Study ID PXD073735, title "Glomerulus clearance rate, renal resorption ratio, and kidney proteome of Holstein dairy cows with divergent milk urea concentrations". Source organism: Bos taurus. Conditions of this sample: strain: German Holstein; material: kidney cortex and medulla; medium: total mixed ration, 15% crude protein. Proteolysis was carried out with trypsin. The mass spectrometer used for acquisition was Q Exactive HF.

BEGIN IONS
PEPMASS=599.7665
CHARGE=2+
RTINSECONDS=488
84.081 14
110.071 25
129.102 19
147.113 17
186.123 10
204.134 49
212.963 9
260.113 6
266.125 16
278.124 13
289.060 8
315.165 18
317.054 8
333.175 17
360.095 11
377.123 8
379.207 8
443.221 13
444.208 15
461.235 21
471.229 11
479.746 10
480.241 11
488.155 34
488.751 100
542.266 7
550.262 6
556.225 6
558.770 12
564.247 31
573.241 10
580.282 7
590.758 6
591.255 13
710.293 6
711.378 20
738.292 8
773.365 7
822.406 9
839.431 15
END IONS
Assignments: 147.113 = y1 | 204.134 = y2 | 333.175 = y3 | 461.235 = y4 | 711.378 = y6 | 839.431 = y7 | 488.751 = y8²⁺ | 564.247 = y9²⁺ | 360.095 = b3 | 488.155 = b4 | 738.292 = b6 | 129.102 = y1-H2O | 186.123 = y2-H2O | 315.165 = y3-H2O | 443.221 = y4-H2O | 444.208 = y4-NH3 | 580.282 = y5-H2O | 822.406 = y7-NH3 | 479.746 = y8-H2O²⁺ | 480.241 = y8-NH3²⁺ | 590.758 = precursor-H2O²⁺ | 591.255 = precursor-NH3²⁺ | 266.125 = int(HQ) | 289.060 = int(C[Trioxidation]H) | 379.207 = int(HQL) | 84.081 = imm(K-NH3) | 110.071 = imm(H)
Best candidate: AC[Trioxidation]HQLHQEGK [90%]
Modified residues: trioxidation on C2
Precursor mass error: -1.0 ppm
Explained intensity: 83%
Backbone bonds with an ion: 8 of 9
Precursor neutral mass: 1197.518 Da